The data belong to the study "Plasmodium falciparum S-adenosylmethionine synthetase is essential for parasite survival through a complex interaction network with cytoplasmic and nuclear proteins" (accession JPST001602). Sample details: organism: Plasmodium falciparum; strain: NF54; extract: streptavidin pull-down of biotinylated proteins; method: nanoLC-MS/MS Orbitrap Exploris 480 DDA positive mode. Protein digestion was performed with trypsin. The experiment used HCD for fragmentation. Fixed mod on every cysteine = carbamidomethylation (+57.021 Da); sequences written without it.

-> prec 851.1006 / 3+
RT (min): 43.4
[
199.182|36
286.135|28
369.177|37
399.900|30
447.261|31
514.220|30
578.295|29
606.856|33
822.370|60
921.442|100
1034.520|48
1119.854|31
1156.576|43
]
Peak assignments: 447.261 y4; 578.295 y5; 822.370 y7; 921.442 y8; 1034.520 y9; 286.135 b3; 1156.576 b10; 369.177 b4-18
Assignment: AVDTILENHYFTLIVEDMQTAK (90%)
Intensity explained: 70%; Bond coverage: 7 of 21; Observed mass: 2550.280 Da